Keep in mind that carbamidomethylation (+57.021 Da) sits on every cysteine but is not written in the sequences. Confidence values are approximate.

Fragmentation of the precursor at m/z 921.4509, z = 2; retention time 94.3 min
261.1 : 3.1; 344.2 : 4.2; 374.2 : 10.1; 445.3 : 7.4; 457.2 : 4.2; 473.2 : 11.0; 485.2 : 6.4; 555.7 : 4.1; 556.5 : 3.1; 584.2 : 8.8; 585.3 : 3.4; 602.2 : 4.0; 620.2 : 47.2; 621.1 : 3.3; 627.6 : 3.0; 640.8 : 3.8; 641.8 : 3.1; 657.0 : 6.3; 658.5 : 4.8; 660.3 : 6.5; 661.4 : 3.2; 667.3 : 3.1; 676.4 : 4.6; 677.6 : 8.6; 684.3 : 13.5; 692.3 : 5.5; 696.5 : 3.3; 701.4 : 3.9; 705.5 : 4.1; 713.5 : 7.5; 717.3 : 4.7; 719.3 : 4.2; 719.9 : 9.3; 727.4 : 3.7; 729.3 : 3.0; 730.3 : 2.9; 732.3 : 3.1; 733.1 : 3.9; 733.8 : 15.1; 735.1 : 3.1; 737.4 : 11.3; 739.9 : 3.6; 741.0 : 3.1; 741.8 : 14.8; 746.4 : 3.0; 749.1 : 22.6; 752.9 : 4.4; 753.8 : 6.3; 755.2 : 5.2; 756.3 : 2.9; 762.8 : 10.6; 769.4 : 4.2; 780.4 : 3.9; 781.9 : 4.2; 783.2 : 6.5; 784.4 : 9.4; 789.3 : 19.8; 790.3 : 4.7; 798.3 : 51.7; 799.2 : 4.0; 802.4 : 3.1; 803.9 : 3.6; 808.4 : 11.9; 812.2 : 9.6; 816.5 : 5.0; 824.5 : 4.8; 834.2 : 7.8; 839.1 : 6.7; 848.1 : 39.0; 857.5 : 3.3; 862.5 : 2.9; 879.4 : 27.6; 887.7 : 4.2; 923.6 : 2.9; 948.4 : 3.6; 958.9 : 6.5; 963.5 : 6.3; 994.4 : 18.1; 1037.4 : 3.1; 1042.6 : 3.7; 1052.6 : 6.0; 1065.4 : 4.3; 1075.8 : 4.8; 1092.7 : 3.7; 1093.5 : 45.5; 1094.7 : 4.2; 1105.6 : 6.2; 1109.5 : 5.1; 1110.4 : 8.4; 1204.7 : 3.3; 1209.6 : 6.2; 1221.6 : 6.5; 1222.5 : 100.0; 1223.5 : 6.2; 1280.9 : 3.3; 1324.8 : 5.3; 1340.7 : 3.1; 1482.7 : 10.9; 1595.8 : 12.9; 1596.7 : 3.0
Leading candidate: AVAN(deam)HGSVAADVEPYLVE (prob. 90%)
PTMs: deamidation on N4
Molecular formula: C81H124N20O29
Calculated mass: 1840.8843 Da
Error: +1.6 ppm
Explained intensity: 48%
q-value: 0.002
Source protein: Elongation factor 3 (tef3, O94489)
Position in protein: 78-95
Protein's organism: Schizosaccharomyces pombe
Measured neutral mass: 1840.887 Da
Residues whose order the peaks leave open: A1-V8, P14-Y15
Interpreted peaks: 963.5 y(8); 1105.6 y(10); 737.4 b(8); 808.4 b(9); 879.4 b(10); 994.4 b(11); 1093.5 b(12); 1222.5 b(13); 1482.7 b(15); 741.8 b(15)++; 1595.8 b(16); 798.3 b(16)++; 848.1 b(17)++; 719.3 b(8)-H2O; 780.4 a(9); 620.2 y(5) or b(7)-H2O; 1223.5 b(13) isotope; 1596.7 b(16) isotope

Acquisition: In terms of species, the sample is from Schizosaccharomyces pombe OY26. Recorded for this sample: strain: oy26; material: whole cell lysate; extract: in-gel digest with GluC. For digestion, Glu-C was used. Instrument: LTQ Orbitrap Elite; fragmentation: CID. MS2 resolution: low (0.5 m/z tolerance).